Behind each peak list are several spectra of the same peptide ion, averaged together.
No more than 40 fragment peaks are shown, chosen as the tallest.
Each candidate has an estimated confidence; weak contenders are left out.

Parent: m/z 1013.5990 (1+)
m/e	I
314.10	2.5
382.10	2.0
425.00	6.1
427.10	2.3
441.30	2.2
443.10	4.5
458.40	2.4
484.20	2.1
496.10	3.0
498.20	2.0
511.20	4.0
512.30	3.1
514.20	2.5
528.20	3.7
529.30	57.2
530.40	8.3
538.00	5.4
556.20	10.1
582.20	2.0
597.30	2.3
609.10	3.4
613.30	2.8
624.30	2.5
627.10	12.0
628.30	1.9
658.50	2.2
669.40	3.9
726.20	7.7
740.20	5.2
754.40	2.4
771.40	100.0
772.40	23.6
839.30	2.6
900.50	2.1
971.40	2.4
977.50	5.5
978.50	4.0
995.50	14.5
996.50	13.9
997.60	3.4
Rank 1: IEIEAIAVR, 75%; alternatively LEIEAIAVR, 25%
Ion assignments under the best match: 529.30 y5+, 771.40 y7+, 556.20 b5+, 995.50 precursor-H2O+, 530.40 y5+ 13C, 772.40 y7+ 13C

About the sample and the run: The sample comes from Escherichia coli. Tandem mass spectra were obtained by CID. Low-resolution MS/MS; allow 0.5 m/z on fragment masses.